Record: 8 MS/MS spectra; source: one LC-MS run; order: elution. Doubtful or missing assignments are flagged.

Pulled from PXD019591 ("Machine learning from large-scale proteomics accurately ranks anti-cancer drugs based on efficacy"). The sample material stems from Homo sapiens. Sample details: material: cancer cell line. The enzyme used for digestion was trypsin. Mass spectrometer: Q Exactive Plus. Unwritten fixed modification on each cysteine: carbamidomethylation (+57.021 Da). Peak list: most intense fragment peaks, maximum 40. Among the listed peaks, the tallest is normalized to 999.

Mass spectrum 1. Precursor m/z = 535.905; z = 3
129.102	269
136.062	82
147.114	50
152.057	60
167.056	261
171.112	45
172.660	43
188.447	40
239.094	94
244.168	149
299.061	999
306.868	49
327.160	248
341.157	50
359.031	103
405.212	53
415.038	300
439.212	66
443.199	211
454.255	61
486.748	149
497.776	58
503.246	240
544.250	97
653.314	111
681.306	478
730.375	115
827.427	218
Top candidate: GRNDTHPTTGSAS[Phospho]PK
Match confidence: 50%
Lower-ranked matches: GRNDTHPTTGS[Phospho]ASPK 20%; GRNDTHPTT[Phospho]GSASPK 10%; GRNDTHPT[Phospho]TGSASPK 5%
The fragments leave the site open.
Source protein: Myeloid cell surface antigen CD33 (CD33, P20138) | Taxon: Homo sapiens
Peak labels, assuming the first: y1 +K = 147.114 | y2 +P = 244.168 | b4 = 443.199 | b5 +T = 544.250 | b6 +H = 681.306 | b6^2 = 341.157 | y1-H2O = 129.102 | y8-H3PO4 = 730.375 | y9-H3PO4 = 827.427 | a6 = 653.314 | p-H3PO4^3 = 503.246

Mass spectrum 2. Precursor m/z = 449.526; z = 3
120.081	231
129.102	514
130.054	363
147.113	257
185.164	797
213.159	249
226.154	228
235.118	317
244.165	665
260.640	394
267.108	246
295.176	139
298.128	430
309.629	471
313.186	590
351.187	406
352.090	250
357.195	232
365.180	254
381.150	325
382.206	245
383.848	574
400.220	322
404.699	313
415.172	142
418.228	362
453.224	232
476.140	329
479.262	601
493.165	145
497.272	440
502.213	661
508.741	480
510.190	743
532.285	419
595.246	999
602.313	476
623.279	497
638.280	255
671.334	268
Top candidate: NEHELEPSS[Phospho]PK
Match confidence: 95%
Lower-ranked matches: none found
Calculated monoisotopic mass: 1345.5551 Da | Source protein: PHD finger protein 6 (PHF6, Q8IWS0) | Taxon: Homo sapiens
Peak labels: y1 +K = 147.113 | y2 +P = 244.165 | y5 +PSS[Phospho] = 595.246 | y5^2 = 298.128 | b3 +NEH = 381.150 | b4 +E = 510.190 | b5 +L = 623.279 | y1-H2O = 129.102 | y2-H2O = 226.154 | y3-H3PO4 = 313.186 | y4-H3PO4 = 400.220 | y5-H3PO4 = 497.272 | b4-NH3 = 493.165 | internal PSS[Phospho] = 352.090

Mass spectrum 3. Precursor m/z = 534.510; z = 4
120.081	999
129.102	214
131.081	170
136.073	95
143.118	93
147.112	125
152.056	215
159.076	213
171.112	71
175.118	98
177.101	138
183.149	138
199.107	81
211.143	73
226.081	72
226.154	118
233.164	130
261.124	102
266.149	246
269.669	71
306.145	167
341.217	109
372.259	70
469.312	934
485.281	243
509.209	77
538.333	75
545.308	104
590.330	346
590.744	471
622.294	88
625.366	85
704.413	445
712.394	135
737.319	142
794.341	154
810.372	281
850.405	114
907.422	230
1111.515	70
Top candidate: TGFLGEHGQLDGLSSS[Phospho]PPKK
Match confidence: 90%
Lower-ranked matches: none found
Calculated monoisotopic mass: 2134.0096 Da | Source protein: UBX domain-containing protein 7 (UBXN7, O94888) | Taxon: Homo sapiens
Peak labels: y1 +K = 147.112 | y3 +PK = 372.259 | y4 +P = 469.312 | y7 +SSS[Phospho] = 810.372 | b2 +TG = 159.076 | b3 +F = 306.145 | y1-H2O = 129.102 | y5-H3PO4 = 538.333 | y5-H3PO4^2 = 269.669 | y6-H3PO4 = 625.366 | y7-H3PO4 = 712.394 | a2 = 131.081 | internal LG-CO = 143.118 | internal LG = 171.112 | internal PK = 226.154 | immonium F = 120.081

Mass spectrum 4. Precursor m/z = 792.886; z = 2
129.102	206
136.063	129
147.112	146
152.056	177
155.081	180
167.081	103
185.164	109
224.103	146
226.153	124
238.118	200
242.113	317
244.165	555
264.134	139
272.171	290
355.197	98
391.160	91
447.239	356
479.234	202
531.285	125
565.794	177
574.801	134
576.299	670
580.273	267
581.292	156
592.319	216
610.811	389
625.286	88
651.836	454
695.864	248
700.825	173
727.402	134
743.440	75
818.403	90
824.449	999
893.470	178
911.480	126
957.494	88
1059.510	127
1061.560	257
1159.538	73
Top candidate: LAPGSPAS[Phospho]PPGSLEPK
Match confidence: 99%
Lower-ranked matches: none found
Calculated monoisotopic mass: 1583.7596 Da | Source protein: Bromodomain-containing protein 2 (BRD2, P25440) | Taxon: Homo sapiens
Peak labels: y1 +K = 147.112 | y2 +P = 244.165 | y7 = 727.402 | y8 +P = 824.449 | y11 +PAS[Phospho] = 1159.538 | y11^2 = 580.273 | y14^2 +PGS = 700.825 | y1-H2O = 129.102 | y2-H2O = 226.153 | y3-H2O = 355.197 | y9-H3PO4 = 893.470 | y9-H3PO4^2 = 447.239 | y11-H3PO4 = 1061.560 | y11-H3PO4^2 = 531.285 | y12-H3PO4^2 = 574.801 | y14-H3PO4^2 = 651.836 | internal PG = 155.081 | internal PGS-H2O = 224.103 | internal PGS = 242.113 | internal PPGSLE = 581.292

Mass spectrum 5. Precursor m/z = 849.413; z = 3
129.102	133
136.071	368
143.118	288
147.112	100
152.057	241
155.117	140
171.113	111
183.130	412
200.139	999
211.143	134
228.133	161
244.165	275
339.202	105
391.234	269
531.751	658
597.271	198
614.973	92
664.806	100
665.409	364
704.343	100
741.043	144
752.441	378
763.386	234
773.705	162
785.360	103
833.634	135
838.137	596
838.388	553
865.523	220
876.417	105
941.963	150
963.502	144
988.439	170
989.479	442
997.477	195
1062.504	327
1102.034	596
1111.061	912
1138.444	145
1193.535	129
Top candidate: NLPLQNNHTAADMYLSPVRS[Phospho]PK
Match confidence: 90%
Lower-ranked matches: none found
Calculated monoisotopic mass: 2545.2149 Da | Source protein: Retinoblastoma-associated protein (RB1, P06400) | Taxon: Homo sapiens
Peak labels: y1 +K = 147.112 | y2 +P = 244.165 | y6 = 763.386 | y8 +LS = 963.502 | y20^3 = 773.705 | b2 +NL = 228.133 | y1-H2O = 129.102 | y6-H3PO4 = 665.409 | y7-H3PO4 = 752.441 | y8-H3PO4 = 865.523 | y17-H3PO4^2 = 941.963 | y20-H3PO4^2 = 1111.061 | a2 = 200.139 | internal PLQ = 339.202 | internal PLQNNH = 704.343

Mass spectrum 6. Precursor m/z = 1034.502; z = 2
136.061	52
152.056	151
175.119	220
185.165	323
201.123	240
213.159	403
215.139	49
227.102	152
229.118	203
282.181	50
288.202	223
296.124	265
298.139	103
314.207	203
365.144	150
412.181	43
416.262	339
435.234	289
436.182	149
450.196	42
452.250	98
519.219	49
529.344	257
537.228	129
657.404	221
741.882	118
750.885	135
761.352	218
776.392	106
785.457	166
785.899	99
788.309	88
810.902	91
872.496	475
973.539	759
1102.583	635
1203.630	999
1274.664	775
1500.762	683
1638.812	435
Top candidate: VLTSS[Phospho]PEATETSQQLQLR
Match confidence: 70%
Lower-ranked matches: VLTS[Phospho]SPEATETSQQLQLR 25%
The fragments leave the site open.
Source protein: NFATC2-interacting protein (NFATC2IP, Q8NCF5) | Taxon: Homo sapiens
Peak labels, assuming the first: y1 +R = 175.119 | y2 +L = 288.202 | y3 +Q = 416.262 | y4 +L = 529.344 | y5 +Q = 657.404 | y6 +Q = 785.457 | y7 +S = 872.496 | y8 +T = 973.539 | y9 +E = 1102.583 | y10 +T = 1203.630 | y11 +A = 1274.664 | y13 +PE = 1500.762 | y13^2 = 750.885 | b2 +VL = 213.159 | b3 +T = 314.207 | y13-H2O^2 = 741.882 | a2 = 185.165 | internal LT = 215.139 | internal PE = 227.102 | internal PEA = 298.139

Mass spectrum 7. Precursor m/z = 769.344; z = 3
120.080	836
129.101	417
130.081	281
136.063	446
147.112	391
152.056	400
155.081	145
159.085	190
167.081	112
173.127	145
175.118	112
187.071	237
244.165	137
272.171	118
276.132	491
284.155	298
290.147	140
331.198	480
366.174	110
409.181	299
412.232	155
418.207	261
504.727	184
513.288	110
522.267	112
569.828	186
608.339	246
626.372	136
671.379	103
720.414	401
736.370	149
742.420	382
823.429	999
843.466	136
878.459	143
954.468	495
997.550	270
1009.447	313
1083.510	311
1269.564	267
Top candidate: AAFQPNS[Phospho]QIGEEMSQNSFIK
Match confidence: 90%
Lower-ranked matches: none found
Calculated monoisotopic mass: 2305.0086 Da | Source protein: Apoptotic chromatin condensation inducer in the nucleus (ACIN1, Q9UKV3) | Taxon: Homo sapiens
Peak labels: y1 +K = 147.112 | y5 = 608.339 | y7 +SQ = 823.429 | y8 +M = 954.468 | y9 +E = 1083.510 | y11 +GE = 1269.564 | b3 +AAF = 290.147 | b4 +Q = 418.207 | y1-H2O = 129.101 | immonium F = 120.080

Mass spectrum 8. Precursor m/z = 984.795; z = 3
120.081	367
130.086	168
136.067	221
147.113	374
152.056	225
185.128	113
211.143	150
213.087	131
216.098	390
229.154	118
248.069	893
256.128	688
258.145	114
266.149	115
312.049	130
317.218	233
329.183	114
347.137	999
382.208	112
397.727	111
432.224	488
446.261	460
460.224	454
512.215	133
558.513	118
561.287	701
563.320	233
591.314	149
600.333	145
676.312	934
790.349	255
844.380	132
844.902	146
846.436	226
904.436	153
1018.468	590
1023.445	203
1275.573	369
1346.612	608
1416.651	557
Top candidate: SCVLFNCAALASQIAAEQNLDN[Deamidated]DEGLK
Match confidence: 95%
Lower-ranked matches: none found
Calculated monoisotopic mass: 2951.3641 Da | Source protein: Programmed cell death 6-interacting protein (PDCD6IP, Q8WUM4) | Taxon: Homo sapiens
Peak labels: y1 +K = 147.113 | y3 +GL = 317.218 | y4 +E = 446.261 | y5 +D = 561.287 | y6 +N[Deamidated] = 676.312 | y8 +LD = 904.436 | y9 +N = 1018.468 | y11 +EQ = 1275.573 | y12 +A = 1346.612 | b2 +SC = 248.069 | b3 +V = 347.137 | b4 +L = 460.224 | b9 = 1023.445 | y1-NH3 = 130.086 | a4 = 432.224 | internal AL = 185.128 | internal SQ = 216.098 | internal SQI = 329.183 | immonium F = 120.081